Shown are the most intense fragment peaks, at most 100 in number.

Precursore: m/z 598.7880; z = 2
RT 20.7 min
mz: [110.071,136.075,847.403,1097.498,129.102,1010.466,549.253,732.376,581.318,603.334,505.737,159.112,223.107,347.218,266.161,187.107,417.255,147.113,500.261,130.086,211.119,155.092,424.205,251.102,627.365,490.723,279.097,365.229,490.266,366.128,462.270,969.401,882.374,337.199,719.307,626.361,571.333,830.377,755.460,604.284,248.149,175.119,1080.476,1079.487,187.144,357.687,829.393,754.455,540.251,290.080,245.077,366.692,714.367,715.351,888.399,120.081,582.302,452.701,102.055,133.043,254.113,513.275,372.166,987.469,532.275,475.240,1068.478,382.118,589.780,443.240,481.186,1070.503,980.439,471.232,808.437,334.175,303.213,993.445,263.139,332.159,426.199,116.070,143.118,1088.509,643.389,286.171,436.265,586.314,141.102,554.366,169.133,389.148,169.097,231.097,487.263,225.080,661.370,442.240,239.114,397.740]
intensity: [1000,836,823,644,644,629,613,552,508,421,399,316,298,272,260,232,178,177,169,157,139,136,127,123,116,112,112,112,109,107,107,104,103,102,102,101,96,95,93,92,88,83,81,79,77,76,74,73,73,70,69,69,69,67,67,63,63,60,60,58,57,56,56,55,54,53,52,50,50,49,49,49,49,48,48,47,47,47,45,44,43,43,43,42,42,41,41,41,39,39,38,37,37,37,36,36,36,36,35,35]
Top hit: VSYDEWNRK 0.99
Monoisotopic mass: 1195.5622 Da; Precursor error: -0.6 ppm; Bonds covered: 8 of 8; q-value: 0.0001; Source protein: Glycogen debranching enzyme (AGL, P35573); Location: 1322-1330; Protein's organism: Homo sapiens; Precursor neutral mass: 1195.561 Da
Interpreted peaks:
m/z 147.113: y1 +K
m/z 303.213: y2 +R
m/z 417.255: y3 +N
m/z 603.334: y4 +W
m/z 732.376: y5 +E
m/z 366.692: y5++
m/z 847.403: y6 +D
m/z 424.205: y6++
m/z 1010.466: y7 +Y
m/z 505.737: y7++
m/z 1097.498: y8 +S
m/z 549.253: y8++
m/z 187.107: b2 +VS
m/z 129.102: y1-H2O
m/z 130.086: y1-NH3
m/z 586.314: y4-NH3
m/z 714.367: y5-H2O
m/z 715.351: y5-NH3
m/z 357.687: y5-H2O++
m/z 829.393: y6-H2O
m/z 830.377: y6-NH3
m/z 993.445: y7-NH3
m/z 1079.487: y8-H2O
m/z 1080.476: y8-NH3
m/z 540.251: y8-H2O++
m/z 169.097: b2-H2O
m/z 332.159: b3-H2O
m/z 159.112: a2
m/z 589.780: precursor-H2O++
m/z 223.107: internal SY-CO
m/z 245.077: internal DE
m/z 251.102: internal SY
m/z 279.097: internal YD
m/z 366.128: internal SYD
m/z 102.055: immonium E
m/z 136.075: immonium Y

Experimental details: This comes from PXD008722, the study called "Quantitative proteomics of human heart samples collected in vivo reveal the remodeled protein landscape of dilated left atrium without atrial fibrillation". The sample under study is from Homo sapiens. The sample: material: right atrium biopsy; clinical group: mitral valve regurgitation; fraction: 3. Proteolysis was carried out with trypsin. Fragmentation by HCD; spectra measured on Q Exactive.